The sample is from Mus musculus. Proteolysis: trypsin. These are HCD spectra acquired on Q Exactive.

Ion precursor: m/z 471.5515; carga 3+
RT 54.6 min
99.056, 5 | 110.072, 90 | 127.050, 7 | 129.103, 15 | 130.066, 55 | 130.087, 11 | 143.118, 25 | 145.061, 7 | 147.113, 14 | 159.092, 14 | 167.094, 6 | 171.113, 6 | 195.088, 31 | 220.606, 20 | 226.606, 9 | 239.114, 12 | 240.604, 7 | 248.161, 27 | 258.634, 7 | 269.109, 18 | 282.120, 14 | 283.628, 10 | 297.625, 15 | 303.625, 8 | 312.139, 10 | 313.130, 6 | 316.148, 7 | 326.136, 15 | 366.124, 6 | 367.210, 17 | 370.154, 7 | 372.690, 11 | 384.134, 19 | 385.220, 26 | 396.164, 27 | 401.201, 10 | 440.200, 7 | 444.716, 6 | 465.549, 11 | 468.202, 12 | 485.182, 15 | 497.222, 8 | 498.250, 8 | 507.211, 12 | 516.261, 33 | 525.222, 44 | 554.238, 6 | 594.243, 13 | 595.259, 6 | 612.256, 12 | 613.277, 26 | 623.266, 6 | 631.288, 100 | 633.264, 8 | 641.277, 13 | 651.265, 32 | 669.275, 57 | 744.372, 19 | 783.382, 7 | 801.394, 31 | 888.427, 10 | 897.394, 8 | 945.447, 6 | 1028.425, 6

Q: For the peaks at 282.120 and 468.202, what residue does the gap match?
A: They sit 186.082 apart, and that matches tryptophan (W) (residue mass 186.079).

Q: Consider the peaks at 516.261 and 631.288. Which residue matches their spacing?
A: A residue mass of 115.027, that of aspartate (D), matches the observed gap of 115.027.

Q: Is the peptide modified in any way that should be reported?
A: The answer is no.

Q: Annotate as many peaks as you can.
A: 147.11 = y1 +K; 248.16 = y2 +T; 385.22 = y3 +H; 516.26 = y4 +M; 258.63 = y4^2; 631.29 = y5 +D; 316.15 = y5^2; 744.37 = y6 +L; 372.69 = y6^2; 801.39 = y7 +G; 401.20 = y7^2; 888.43 = y8 +S; 444.72 = y8^2; 945.45 = y9 +G; 195.09 = b2 +HG; 282.12 = b3 +S; 468.20 = b4 +W; 525.22 = b5 +G; 612.26 = b6 +S; 669.28 = b7 +G; 897.39 = b9 +LD; 1028.43 = b10 +M; 129.10 = y1-18; 130.09 = y1-17; 367.21 = y3-18; 498.25 = y4-18; 613.28 = y5-18; 783.38 = y7-18; 507.21 = b5-18; 594.24 = b6-18; 297.63 = b6-18^2; 651.27 = b7-18; 326.14 = b7-18^2; 167.09 = a2; 641.28 = a7; 465.55 = prec-18^3; 127.05 = internal GS-18; 143.12 = internal GL-28; 145.06 = internal GS; 171.11 = internal GL; 239.11 = internal HT; 269.11 = internal MH; 370.15 = internal MHT; 384.13 = internal DMH; 485.18 = internal DMHT; 497.22 = internal LDMH; 110.07 = immonium H; 159.09 = immonium W

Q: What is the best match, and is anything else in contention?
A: HGSWGSGLDMHTK
ID confidence: high

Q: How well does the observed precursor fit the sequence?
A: m/z (calc) = 471.5507; error = +1.7 ppm.

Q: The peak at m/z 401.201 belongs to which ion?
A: m/z 401.201 is assigned as y7^2, that is, the last 7 residues (GLDMHTK), charge 2+.

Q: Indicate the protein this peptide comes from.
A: Betaine--homocysteine S-methyltransferase 1 (Bhmt, O35490), residues 328 to 340.

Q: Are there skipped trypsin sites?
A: No.